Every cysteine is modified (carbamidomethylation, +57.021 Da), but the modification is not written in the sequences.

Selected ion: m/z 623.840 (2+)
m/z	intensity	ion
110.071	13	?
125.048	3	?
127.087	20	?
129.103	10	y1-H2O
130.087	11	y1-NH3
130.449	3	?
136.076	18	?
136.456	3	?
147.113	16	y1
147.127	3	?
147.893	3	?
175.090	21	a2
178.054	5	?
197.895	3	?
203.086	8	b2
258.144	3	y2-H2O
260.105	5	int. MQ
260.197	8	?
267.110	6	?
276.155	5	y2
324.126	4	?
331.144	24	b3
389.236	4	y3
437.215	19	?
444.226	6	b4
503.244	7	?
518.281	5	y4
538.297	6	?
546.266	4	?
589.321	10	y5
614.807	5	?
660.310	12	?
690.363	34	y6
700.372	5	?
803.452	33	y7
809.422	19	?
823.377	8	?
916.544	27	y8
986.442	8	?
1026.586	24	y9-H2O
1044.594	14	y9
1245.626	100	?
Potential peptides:
- AMQLLTAEIEK 99%
Modified residues: none
Calculated monoisotopic mass: 1245.6639 Da
Cleavages seen: 9 of 10
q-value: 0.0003
Source protein: KH domain-containing, RNA-binding, signal transduction-associated protein 1 (KHDRBS1, Q07666)
Protein positions: 121-131
Protein's organism: Homo sapiens
Peptide ends: one end was not made by the enzyme
Order not fixed by the main ion series: A1-M2

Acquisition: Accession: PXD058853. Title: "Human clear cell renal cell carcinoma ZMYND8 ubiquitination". Species sampled: Homo sapiens. The sample was digested using trypsin. These spectra were measured on LTQ Orbitrap Elite. Processing: isotope clusters collapsed and converted to charge 1; other peaks left as measured.